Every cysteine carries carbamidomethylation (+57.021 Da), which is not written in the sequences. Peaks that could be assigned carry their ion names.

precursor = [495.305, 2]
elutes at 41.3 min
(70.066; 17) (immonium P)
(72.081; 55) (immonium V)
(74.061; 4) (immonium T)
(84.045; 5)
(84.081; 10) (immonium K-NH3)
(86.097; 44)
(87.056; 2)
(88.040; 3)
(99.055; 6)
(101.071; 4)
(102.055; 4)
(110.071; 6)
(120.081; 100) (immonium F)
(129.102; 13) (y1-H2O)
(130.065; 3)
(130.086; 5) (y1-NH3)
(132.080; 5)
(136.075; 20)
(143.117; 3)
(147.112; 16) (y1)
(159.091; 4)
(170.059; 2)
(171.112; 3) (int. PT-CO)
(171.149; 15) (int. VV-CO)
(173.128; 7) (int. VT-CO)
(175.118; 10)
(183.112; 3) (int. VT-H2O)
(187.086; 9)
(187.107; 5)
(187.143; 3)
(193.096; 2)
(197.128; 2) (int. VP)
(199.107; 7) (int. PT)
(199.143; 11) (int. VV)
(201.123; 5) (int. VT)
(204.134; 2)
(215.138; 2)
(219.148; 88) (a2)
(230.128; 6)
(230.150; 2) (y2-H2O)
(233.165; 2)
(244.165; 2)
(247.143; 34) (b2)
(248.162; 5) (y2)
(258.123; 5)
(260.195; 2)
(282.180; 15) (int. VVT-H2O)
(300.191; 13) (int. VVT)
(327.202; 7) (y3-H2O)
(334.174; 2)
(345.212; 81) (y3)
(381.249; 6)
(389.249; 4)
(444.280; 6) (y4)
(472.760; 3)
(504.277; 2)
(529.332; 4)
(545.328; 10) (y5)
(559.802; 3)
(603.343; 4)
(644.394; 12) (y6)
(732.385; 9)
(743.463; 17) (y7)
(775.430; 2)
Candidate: FVVVTVPTK 99%
Mods: none
Molecular formula: C48H80N10O12
Intensity explained: 74%
Cleavages seen: 7 of 8
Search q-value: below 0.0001
Order taken from the database: F1-V2
Probably mixed in: AWEVDTLR/2 at m/z 495.26, with y1 at 175.118, b2 at 258.123, y3 at 389.249, y4 at 504.277, y5 at 603.343, y6 at 732.385

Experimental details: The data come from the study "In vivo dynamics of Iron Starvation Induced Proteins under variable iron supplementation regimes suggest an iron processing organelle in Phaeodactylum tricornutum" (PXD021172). The sample was sourced from Phaeodactylum tricornutum. Sample details: material: cells. Cleavage enzyme: trypsin. Measurements were performed with Q Exactive Plus as the instrument.